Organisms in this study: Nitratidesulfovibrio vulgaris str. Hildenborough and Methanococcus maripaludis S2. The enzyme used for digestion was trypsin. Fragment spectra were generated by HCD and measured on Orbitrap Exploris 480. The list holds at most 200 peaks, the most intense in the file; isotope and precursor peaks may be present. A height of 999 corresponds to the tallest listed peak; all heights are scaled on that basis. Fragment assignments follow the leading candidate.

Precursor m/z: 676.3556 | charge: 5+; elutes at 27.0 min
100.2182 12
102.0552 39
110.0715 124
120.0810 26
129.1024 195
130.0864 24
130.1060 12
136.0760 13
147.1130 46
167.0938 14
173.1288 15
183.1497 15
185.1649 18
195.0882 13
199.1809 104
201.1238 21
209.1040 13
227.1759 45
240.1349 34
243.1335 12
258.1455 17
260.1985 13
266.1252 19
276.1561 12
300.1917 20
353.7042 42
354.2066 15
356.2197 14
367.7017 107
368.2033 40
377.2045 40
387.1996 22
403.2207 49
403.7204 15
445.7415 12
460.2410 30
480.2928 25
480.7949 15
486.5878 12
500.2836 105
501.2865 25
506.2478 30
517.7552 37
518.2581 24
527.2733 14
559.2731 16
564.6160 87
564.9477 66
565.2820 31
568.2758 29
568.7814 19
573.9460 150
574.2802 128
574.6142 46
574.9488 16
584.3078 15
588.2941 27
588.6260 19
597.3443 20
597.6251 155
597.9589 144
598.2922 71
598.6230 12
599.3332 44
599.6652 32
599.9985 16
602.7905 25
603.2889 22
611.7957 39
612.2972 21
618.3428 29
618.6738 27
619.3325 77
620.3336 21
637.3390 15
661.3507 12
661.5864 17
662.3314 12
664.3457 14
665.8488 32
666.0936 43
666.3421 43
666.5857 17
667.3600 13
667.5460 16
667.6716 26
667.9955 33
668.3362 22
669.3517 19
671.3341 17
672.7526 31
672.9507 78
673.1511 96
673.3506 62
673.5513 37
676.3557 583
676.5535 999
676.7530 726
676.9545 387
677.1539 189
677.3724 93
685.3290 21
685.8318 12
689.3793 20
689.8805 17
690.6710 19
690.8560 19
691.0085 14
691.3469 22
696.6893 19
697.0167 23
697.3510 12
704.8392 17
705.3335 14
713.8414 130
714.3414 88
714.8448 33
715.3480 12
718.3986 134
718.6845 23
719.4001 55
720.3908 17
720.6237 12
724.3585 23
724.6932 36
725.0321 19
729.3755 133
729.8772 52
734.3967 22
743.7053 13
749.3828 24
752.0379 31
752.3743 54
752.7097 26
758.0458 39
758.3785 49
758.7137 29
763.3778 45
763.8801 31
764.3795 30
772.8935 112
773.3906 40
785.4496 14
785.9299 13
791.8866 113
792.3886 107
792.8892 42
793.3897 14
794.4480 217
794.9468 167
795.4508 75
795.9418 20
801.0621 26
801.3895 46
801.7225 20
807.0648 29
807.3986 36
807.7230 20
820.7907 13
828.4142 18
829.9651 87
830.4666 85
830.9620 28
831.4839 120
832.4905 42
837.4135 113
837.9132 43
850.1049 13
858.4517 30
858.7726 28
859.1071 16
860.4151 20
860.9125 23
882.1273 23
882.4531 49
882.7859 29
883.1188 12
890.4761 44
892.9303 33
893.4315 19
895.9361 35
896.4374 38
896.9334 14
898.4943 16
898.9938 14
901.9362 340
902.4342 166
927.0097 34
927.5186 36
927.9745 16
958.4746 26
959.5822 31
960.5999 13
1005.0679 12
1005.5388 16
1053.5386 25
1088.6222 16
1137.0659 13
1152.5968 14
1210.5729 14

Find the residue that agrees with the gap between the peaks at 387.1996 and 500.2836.
Subtraction gives 113.0840, which matches the residue mass of leucine or isoleucine (L/I) (113.0841).

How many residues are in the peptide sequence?
Residues: 31.

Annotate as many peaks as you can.
147.1130 [y1 +K], 276.1561 [y2 +E], 377.2045 [y3 +T], 506.2478 [y4 +E], 619.3325 [y5 +L], 718.3986 [y6 +V], 831.4839 [y7 +I], 959.5822 [y8 +K], 480.2928 [y8²⁺], 1088.6222 [y9 +E], 689.3793 [y12²⁺ +STT], 794.4480 [y14²⁺ +PL], 829.9651 [y15²⁺ +A], 898.4943 [y16²⁺ +H], 599.3332 [y16³⁺], 927.0097 [y17²⁺ +G], 618.3428 [y17³⁺], 858.4517 [y24³⁺], 882.1273 [y25³⁺ +A], 387.1996 [b3 +RTE], 500.2836 [b4 +I], 734.3967 [b6 +PH], 367.7017 [b6²⁺], 403.2207 [b7²⁺ +A], 460.2410 [b8²⁺ +N], 517.7552 [b9²⁺ +D], 568.2758 [b10²⁺ +T], 611.7957 [b11²⁺ +S], 685.3290 [b12²⁺ +F], 713.8414 [b13²⁺ +G], 763.3778 [b14²⁺ +V], 791.8866 [b15²⁺ +G], 860.4151 [b16²⁺ +H], 573.9460 [b16³⁺], 895.9361 [b17²⁺ +A], 597.6251 [b17³⁺], 667.6716 [b19³⁺ +PL], 807.0648 [b23³⁺], 129.1024 [y1-H2O], 130.0864 [y1-NH3], 258.1455 [y2-H2O], 785.4496 [y14-H2O²⁺], 785.9299 [y14-NH3²⁺], 559.2731 [b10-H2O²⁺], 602.7905 [b11-H2O²⁺], 704.8392 [b13-H2O²⁺], 672.7526 [p-H2O⁵⁺], 672.9507 [p-NH3⁵⁺], 676.3557 [p⁵⁺], 167.0938 [int(GH-CO)], 173.1288 [int(LS-CO)], 195.0882 [int(GH)], 201.1238 [int(LS)], 209.1040 [int(HA)], 243.1335 [int(EI)], 266.1252 [int(GHA)], 102.0552 [E immonium], 110.0715 [H immonium], 120.0810 [F immonium], 130.1060 [y1-H2O iso1], 368.2033 [b6²⁺ iso1], 403.7204 [b7²⁺ iso1], 480.7949 [y8²⁺ iso1], 501.2865 [b4 iso1], 518.2581 [b9²⁺ iso1], 568.7814 [b10²⁺ iso1], 574.2802 [b16³⁺ iso1], 574.6142 [b16³⁺ iso2], 574.9488 [b16³⁺ iso3], 597.9589 [b17³⁺ iso1], 598.2922 [b17³⁺ iso2], 598.6230 [b17³⁺ iso3], 599.6652 [y16³⁺ iso1], 599.9985 [y16³⁺ iso2], 603.2889 [b11-H2O²⁺ iso1], 612.2972 [b11²⁺ iso1], 618.6738 [y17³⁺ iso1], 620.3336 [y5 iso1], 673.1511 [p-NH3⁵⁺ iso1], 673.3506 [p-NH3⁵⁺ iso2], 673.5513 [p-NH3⁵⁺ iso3], 676.5535 [p⁵⁺ iso1], 676.7530 [p⁵⁺ iso2], 676.9545 [p⁵⁺ iso3], 685.8318 [b12²⁺ iso1], 689.8805 [y12²⁺ iso1], 714.3414 [b13²⁺ iso1], 714.8448 [b13²⁺ iso2], 715.3480 [b13²⁺ iso3], 719.4001 [y6 iso1], 763.8801 [b14²⁺ iso1], 764.3795 [b14²⁺ iso2], 792.3886 [b15²⁺ iso1], 792.8892 [b15²⁺ iso2], 793.3897 [b15²⁺ iso3], 794.9468 [y14²⁺ iso1], 795.4508 [y14²⁺ iso2], 807.3986 [b23³⁺ iso1], 830.4666 [y15²⁺ iso1], 830.9620 [y15²⁺ iso2], 832.4905 [y7 iso1], 860.9125 [b16²⁺ iso1], 896.4374 [b17²⁺ iso1], 896.9334 [b17²⁺ iso2], 898.9938 [y16²⁺ iso1], 927.5186 [y17²⁺ iso1]

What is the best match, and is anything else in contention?
  RTEIPHANDTSFGVGHAPLSTTEKIVLETEK, probability 0.99

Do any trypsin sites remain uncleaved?
Missed sites: 2, after R1 and K24.